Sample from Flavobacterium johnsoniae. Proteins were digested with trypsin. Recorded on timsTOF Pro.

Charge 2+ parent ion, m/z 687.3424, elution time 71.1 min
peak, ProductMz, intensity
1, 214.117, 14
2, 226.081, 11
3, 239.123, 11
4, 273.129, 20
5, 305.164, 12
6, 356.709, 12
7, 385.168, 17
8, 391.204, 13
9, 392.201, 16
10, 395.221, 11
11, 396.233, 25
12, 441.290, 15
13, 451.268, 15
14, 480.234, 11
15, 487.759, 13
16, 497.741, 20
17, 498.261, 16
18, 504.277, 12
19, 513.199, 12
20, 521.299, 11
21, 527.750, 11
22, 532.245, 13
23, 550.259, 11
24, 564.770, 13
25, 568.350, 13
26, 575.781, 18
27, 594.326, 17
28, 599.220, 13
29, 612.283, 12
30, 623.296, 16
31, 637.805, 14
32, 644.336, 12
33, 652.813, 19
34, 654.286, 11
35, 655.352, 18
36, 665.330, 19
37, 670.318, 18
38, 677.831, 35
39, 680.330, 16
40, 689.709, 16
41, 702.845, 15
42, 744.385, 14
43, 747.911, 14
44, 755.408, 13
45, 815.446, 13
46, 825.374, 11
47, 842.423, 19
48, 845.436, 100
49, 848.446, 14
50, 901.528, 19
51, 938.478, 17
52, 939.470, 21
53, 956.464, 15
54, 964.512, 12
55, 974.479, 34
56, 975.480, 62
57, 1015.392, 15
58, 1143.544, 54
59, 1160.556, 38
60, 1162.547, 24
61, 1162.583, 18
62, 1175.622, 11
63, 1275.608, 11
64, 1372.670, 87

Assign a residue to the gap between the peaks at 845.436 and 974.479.
Peak-to-peak difference 129.043; matches glutamate (E), residue mass 129.043.

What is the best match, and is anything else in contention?
VNWETTFTFTK (0.99)

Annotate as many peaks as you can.
214.117: b2, 637.805: y10^2, 744.385: y6, 845.436: y7, 956.464: y8-H2O, 974.479: y8, 1160.556: y9

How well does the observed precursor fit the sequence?
The theoretical value, m/z 687.3404, yields a relative error of +2.9 ppm.

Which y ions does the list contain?
y6, y7, y8, y9 and y10.